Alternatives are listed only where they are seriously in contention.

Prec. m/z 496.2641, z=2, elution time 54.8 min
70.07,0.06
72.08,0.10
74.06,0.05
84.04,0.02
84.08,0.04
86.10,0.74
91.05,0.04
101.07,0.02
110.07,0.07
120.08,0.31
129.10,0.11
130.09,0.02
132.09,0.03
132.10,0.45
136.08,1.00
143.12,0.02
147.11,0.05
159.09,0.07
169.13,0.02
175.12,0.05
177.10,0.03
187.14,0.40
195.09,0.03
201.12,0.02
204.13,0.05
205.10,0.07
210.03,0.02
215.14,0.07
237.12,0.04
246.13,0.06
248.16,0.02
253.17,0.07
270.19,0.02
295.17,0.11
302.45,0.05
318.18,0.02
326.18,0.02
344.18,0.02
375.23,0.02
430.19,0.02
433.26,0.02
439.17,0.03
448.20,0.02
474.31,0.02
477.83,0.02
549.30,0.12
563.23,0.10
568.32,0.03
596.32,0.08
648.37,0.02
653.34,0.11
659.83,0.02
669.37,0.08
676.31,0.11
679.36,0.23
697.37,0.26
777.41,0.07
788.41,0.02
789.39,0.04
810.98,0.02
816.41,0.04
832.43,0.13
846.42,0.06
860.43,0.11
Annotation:
132.10: y1
295.17: y2
270.19: b2
433.26: b3
596.32: b4
697.37: b5
860.43: b6
253.17: b2-NH3
679.36: b5-H2O
669.37: a5
832.43: a6
74.06: imm T
86.10: imm L/I
136.08: imm Y
Rank 1: IRYYTYL (0.95)
PTMs: none | Formula: C49H70N10O12 | Calculated mass: 990.5175 Da | Explained intensity: 55% | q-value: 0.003 | Protein match: Complement C3 (C3, P01024) | Residues: 487-493 | Precursor neutral mass: 990.514 Da | Specificity: one end was not made by the enzyme | Residues the ladder does not order: I1-R2

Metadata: Biological source: Homo sapiens. Plasma proteomics of biologic-naive axial spondyloarthritis patients before and during treatment with the TNF inhibitor adalimumab, sampled at baseline, day 3-5, week 2 and week 14. Patients were classified as responders or non-responders by ASAS20 at week 14 to find markers of treatment effect and response. Cleavage enzyme: trypsin. Spectra were acquired on Q Exactive HF.